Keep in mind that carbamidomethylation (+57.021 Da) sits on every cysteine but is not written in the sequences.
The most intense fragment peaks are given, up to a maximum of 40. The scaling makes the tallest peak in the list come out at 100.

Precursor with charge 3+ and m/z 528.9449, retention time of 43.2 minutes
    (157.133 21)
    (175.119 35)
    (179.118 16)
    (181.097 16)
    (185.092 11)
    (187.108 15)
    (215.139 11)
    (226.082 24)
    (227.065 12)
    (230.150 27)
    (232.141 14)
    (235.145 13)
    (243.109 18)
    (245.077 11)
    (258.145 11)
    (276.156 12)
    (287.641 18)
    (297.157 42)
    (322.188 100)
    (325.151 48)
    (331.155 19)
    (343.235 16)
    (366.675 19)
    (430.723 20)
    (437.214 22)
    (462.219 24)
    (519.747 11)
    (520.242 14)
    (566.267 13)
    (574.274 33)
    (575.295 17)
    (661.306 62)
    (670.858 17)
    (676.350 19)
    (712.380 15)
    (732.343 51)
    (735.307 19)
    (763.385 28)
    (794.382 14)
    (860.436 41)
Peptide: NQGKPTVPSTIGEEK (0.99)
PTMs: none; Precursor mass error: -1.7 ppm; Bonds covered: 6 of 14
Peak identities: 226.082: b2-NH3+ | 243.109: b2+ | 258.145: y2-H2O+ | 276.156: y2+ | 430.723: y8++ | 462.219: y4+ | 676.350: y6+ | 763.385: y7+ | 860.436: y8+

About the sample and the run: This sample is of Bombyx mori origin. The enzyme used for digestion was trypsin. The instrument in this experiment was Orbitrap Exploris 480; ions were fragmented by HCD.